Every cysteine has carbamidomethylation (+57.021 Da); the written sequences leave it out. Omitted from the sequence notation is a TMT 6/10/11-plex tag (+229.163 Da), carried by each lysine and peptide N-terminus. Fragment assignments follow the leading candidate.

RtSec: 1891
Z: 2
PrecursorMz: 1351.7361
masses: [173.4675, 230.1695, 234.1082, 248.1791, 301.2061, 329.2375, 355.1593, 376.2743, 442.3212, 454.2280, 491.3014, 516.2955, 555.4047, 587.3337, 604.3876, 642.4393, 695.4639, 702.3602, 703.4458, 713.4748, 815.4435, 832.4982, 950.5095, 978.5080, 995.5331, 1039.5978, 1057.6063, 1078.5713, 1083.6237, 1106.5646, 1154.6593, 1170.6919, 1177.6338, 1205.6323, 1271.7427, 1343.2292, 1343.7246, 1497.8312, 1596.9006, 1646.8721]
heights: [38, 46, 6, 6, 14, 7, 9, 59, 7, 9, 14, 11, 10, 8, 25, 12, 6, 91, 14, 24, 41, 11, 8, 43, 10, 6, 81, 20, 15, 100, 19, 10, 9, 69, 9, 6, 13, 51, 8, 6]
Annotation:
y1: 376.2743
y2: 491.3014
y3: 604.3876
y5: 832.4982
y7: 1057.6063
y8: 1170.6919
y9: 1271.7427
y11: 1497.8312
y12: 1596.9006
b1: 301.2061
b4: 516.2955
b5: 587.3337
b6: 702.3602
b7: 815.4435
b8: 978.5080
b9: 1106.5646
b10: 1205.6323
y7-18: 1039.5978
a8: 950.5095
a9: 1078.5713
a10: 1177.6338
precursor-17^2: 1343.2292
int PQE: 355.1593
int QVPE: 454.2280
tag ion: 230.1695
precursor-17^2 13C: 1343.7246
Plausible peptides:
1) AGGTADLYQVPETLPQEVLDK, 99%
Modifications: only the fixed ones
Chemical formula: C115[13C]8H198N26[15N]2O39
Backbone bonds with an ion: 15 of 20
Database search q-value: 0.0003
Protein: Putative cytoplasm protein (CTHT_0055190, G0SBY0)
Residues: 30-50
Taxon: Chaetomium thermophilum
Observed mass: 2701.458 Da
Stretches of unproven order: G2-T4, P11-E12, P15-Q16, E17-V18

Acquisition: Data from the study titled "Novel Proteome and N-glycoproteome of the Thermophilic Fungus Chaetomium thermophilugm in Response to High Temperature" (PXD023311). Taxonomy: Thermochaetoides thermophila. The sample: strain: CGMCC 3.17990; material: mycelium; medium: CCM medium; time: 3 days growth; temperature: 30, 50 and 55 °C mixed in one TMT set; fraction: 13. For digestion, trypsin was used. Fragmentation was carried out by HCD, with Q Exactive Plus as the instrument.